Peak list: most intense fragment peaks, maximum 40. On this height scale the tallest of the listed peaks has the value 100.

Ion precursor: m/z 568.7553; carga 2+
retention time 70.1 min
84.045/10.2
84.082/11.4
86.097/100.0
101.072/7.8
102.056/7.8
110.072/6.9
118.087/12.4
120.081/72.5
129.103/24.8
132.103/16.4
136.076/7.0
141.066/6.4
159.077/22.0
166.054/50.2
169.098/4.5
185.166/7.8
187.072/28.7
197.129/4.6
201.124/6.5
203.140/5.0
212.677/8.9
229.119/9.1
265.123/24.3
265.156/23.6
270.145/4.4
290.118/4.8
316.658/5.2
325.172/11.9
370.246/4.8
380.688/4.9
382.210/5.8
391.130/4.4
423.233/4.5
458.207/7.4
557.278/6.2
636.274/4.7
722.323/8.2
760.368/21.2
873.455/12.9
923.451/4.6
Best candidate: GEIDPATGMVM(+15.99)
Probability: 0.90
Next best: n/a
Modified residues: oxidation on M11 | Chemical formula: C46H77N11O18S2 | Mass error: +6.2 ppm | Intensity explained: 47% | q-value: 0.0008 | From protein: 6-pyruvoyl tetrahydrobiopterin synthase (PTS, Q03393) | Residues: 61-71 | Protein's organism: Homo sapiens | Measured neutral mass: 1135.496 Da
Fragment ions: 84.045 = immonium E-H2O, 86.097 = immonium L/I, 102.056 = immonium E, 159.077 = a(2), 166.054 = y(1), 187.072 = b(2), 201.124 = y(2)-CH4SO, 265.123 = y(2), 270.145 = int PAT, 290.118 = int TGM, 458.207 = int PATGM, 557.278 = int PATGMV, 722.323 = y(7)

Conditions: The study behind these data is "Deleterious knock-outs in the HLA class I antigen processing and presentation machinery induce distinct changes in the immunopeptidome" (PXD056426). Sample organism: Homo sapiens. Sample conditions: strain: HAP1; material: cultured cells; extract: HLA class I immunopeptides (W6/32 immunoprecipitation). These peptides were analyzed without prior protease digestion. Run on Q Exactive HF, fragmented with HCD.